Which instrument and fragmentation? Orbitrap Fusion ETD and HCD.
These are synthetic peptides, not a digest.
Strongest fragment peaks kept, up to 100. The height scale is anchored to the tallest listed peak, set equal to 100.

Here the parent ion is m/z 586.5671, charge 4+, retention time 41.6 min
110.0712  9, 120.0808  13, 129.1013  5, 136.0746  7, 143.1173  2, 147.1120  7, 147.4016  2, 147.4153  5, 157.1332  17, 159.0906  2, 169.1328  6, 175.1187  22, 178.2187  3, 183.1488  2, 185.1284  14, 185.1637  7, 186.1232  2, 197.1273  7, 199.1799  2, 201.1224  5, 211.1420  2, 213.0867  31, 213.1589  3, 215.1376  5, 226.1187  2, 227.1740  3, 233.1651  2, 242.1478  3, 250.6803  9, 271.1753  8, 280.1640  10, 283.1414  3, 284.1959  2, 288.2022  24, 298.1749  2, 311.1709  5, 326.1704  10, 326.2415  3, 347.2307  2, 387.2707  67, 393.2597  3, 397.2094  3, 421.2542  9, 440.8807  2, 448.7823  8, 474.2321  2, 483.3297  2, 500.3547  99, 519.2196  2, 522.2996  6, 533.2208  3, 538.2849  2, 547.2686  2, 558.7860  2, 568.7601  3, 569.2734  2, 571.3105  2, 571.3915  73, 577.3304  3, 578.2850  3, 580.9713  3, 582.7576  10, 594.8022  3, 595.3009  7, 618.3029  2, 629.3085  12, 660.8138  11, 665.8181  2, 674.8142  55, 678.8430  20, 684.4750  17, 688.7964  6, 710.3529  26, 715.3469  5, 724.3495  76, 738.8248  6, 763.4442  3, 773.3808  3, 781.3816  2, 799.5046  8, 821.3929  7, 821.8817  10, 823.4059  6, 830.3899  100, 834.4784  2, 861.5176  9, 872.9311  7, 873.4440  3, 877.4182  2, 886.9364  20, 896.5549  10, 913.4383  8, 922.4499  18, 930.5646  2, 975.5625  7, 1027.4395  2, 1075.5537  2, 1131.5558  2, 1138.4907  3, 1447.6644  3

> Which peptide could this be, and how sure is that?
  AIVHTLQAC(+57.02)HGC(+57.02)VPDLALVLR [0.99]

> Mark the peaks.
830.3899 b15++; 500.3547 y4; 724.3495 b13++; 571.3915 y5; 387.2707 y3; 674.8142 b12++; 213.0867 int. PD; 288.2022 y2; 175.1187 y1; 886.9364 b16++; 922.4499 b17++; 157.1332 a2; 684.4750 y6; 185.1284 b2; 896.5549 y8; 326.1704 int. PDL; 821.8817 b15-NH3++; 110.0712 immonium H; 421.2542 b4; 250.6803 y4++; 913.4383 b17-H2O++; 448.7823 y8++; 271.1753 y2-NH3; 799.5046 y7; 197.1273 int. VP; 185.1637 int. IV-CO; 522.2996 b5; 169.1328 int. VP-CO; 215.1376 int. TL; 715.3469 b13-H2O++; 213.1589 int. IV; 594.8022 b11++; 763.4442 b7; 242.1478 int. LQ; 397.2094 int. PDLA; 393.2597 a4; 326.2415 int. LVL; 284.1959 b3; 483.3297 y4-NH3; 834.4784 b8

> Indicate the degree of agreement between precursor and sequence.
The calculated m/z comes out at 586.5661, for an error of +1.8 ppm.

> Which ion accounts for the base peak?
m/z 830.3899 is labelled b15++, which refers to the first 15 residues (AIVHTLQACHGCVPD), charge 2+.